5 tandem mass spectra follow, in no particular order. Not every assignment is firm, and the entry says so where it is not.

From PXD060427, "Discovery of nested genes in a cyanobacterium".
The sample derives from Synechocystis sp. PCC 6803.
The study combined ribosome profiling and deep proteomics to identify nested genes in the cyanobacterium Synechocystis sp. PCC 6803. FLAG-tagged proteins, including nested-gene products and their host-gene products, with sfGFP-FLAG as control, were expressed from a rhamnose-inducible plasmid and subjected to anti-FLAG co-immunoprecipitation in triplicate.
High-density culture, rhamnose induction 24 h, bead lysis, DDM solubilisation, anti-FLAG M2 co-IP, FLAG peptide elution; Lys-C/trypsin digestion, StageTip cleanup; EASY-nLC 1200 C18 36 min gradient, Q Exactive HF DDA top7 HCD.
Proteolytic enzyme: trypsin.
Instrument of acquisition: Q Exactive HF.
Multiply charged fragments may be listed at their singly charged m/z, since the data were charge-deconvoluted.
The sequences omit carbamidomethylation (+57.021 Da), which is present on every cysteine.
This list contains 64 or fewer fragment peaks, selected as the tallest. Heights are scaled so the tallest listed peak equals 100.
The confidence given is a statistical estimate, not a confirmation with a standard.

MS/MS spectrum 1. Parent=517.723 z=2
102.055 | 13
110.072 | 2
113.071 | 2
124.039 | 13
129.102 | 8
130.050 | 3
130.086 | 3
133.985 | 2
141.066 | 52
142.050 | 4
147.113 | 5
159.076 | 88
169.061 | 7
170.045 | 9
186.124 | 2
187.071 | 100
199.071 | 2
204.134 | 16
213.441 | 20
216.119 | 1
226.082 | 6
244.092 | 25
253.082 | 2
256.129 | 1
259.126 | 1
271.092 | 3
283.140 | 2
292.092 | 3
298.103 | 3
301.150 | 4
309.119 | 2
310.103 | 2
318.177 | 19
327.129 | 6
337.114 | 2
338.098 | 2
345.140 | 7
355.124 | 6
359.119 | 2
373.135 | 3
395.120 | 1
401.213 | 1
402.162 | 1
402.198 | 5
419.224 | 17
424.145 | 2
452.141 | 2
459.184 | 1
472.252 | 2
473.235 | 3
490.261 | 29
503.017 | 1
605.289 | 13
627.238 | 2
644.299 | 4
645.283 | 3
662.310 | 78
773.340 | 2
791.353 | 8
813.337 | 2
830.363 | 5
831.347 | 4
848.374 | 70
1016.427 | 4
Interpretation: no confident match
Precursor neutral mass: 1033.431 Da

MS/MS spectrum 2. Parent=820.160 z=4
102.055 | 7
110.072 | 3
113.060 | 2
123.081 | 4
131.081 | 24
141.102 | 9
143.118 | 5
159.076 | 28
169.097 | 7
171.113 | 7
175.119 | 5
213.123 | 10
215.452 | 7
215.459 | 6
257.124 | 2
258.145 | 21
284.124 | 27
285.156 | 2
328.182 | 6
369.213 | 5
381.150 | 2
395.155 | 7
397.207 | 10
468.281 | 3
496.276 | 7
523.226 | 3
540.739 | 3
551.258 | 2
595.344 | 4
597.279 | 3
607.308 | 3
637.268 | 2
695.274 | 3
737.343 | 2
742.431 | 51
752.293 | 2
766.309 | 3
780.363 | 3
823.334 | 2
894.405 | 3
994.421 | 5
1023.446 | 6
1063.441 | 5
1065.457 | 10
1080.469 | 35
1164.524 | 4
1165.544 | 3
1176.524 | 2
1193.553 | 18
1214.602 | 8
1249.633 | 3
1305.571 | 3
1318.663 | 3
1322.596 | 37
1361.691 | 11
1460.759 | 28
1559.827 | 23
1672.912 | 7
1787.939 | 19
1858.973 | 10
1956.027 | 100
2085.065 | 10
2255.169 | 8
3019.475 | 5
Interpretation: SAVANAEHNEGLEPADLVVSQAFADGGPSLRR (0.99)
Precursor neutral mass: 3276.611 Da
Annotation: 175.119 y1 +R, 742.431 y7, 1361.691 y13, 1460.759 y14 +V, 1559.827 y15 +V, 1672.912 y16 +L, 1787.939 y17 +D, 1858.973 y18 +A, 1956.027 y19 +P, 2085.065 y20 +E, 2255.169 y22 +GL, 1249.633 y24^2 +NE, 159.076 b2 +SA, 258.145 b3 +V, 780.363 b8, 894.405 b9 +N, 1023.446 b10 +E, 1080.469 b11 +G, 540.739 b11^2, 1193.553 b12 +L, 597.279 b12^2, 1322.596 b13 +E, 1063.441 b11-NH3, 1176.524 b12-NH3, 1305.571 b13-NH3, 131.081 a2, 141.102 int(PA-CO), 143.118 int(AV-CO), 169.097 int(PA), 171.113 int(AV), 257.124 int(ANA), 284.124 int(PAD), 285.156 int(VAN), 381.150 int(EHN), 397.207 int(GLEP), 496.276 int(PADLV), 595.344 int(PADLVV), 102.055 Imm-E, 110.072 Imm-H

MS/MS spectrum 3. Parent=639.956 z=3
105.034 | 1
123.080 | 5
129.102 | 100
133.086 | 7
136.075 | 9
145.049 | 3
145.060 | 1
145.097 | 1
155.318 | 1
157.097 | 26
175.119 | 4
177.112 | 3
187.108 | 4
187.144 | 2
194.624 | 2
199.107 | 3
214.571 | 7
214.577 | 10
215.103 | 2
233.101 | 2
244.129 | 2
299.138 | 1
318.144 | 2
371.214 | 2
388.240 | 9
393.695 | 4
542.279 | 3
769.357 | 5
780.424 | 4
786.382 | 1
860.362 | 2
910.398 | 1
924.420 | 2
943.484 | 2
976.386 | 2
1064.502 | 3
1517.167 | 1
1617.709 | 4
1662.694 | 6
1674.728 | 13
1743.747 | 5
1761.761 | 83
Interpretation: no confident match
Precursor neutral mass: 1916.846 Da

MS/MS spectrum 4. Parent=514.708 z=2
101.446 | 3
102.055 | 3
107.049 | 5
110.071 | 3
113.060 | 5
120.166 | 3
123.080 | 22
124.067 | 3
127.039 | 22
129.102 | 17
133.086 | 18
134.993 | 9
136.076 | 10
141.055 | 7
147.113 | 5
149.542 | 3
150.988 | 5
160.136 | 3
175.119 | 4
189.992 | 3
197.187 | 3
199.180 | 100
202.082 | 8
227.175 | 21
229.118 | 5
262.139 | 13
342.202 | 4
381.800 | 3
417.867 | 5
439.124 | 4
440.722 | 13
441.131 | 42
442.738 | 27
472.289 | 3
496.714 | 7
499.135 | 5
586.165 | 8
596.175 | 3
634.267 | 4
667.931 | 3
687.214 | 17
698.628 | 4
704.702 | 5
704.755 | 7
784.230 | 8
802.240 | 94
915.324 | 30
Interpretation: none found
Precursor neutral mass: 1027.401 Da

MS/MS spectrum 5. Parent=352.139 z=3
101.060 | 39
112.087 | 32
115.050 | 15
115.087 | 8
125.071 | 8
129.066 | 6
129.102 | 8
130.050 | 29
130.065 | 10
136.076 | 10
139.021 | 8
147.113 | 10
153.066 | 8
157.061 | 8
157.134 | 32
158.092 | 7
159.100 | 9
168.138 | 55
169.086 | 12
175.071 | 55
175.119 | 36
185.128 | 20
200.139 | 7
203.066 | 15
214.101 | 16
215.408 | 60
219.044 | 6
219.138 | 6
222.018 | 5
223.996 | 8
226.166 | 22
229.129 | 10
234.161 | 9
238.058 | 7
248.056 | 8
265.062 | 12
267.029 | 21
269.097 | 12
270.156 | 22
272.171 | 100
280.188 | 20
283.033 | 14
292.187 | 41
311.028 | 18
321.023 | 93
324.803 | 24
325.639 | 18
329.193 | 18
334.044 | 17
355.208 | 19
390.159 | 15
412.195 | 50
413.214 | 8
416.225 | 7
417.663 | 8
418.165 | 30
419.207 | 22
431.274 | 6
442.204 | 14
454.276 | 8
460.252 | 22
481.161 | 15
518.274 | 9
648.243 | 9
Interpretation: unidentified
Precursor neutral mass: 1053.395 Da